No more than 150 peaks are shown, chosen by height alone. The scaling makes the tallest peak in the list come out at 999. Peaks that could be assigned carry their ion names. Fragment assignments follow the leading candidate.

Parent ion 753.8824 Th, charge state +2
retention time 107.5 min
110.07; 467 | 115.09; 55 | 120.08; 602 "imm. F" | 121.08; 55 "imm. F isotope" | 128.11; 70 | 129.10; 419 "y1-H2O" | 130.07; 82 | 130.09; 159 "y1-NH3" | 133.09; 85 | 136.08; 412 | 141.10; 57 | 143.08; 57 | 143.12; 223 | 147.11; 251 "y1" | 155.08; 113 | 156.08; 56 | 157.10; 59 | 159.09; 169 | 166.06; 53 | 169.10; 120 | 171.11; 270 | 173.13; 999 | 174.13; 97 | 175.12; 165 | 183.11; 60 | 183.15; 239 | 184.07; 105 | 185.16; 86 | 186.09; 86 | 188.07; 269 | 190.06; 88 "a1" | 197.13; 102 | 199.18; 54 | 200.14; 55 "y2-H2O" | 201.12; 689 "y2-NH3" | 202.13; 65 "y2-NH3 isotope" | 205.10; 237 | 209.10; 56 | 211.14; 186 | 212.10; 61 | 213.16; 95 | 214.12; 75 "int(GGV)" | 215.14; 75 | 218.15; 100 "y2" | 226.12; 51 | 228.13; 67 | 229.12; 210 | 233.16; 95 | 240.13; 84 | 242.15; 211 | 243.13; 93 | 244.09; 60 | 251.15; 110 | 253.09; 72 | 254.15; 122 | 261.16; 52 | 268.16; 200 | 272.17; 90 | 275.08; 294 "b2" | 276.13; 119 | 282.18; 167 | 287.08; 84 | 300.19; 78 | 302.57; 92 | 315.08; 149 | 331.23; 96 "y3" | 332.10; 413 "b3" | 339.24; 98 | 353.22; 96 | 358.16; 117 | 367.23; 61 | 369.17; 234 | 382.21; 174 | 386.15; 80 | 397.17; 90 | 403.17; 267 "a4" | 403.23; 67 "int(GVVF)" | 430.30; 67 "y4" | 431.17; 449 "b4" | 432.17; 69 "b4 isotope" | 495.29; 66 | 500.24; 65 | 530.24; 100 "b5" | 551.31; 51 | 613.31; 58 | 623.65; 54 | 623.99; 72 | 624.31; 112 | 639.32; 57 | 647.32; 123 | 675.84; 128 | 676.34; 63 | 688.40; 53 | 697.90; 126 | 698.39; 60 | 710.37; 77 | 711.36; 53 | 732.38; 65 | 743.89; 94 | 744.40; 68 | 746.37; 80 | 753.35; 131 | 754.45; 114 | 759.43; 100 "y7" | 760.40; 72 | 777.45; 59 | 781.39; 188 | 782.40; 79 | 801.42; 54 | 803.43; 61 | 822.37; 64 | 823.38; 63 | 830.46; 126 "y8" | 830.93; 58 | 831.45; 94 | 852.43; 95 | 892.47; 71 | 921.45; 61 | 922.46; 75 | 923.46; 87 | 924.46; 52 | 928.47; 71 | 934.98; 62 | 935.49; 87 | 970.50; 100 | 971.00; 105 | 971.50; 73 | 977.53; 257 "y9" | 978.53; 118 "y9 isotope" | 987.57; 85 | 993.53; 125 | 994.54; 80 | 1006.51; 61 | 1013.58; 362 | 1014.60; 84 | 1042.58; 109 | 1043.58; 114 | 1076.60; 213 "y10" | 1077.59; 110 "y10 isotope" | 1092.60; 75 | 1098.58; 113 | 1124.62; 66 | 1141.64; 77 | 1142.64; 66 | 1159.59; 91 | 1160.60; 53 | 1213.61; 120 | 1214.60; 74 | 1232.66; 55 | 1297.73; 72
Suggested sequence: [Carbamidomethyl]-C[Carbamidomethyl]GGVVFAAEEVLAK (75%)
Neutral mass: 1505.750 Da

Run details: The sample was obtained from Tenebrio molitor. The sample: material: ovary; time: 1 days post-eclosion. Digestion protease: trypsin. Instrument: Q Exactive HF, HCD.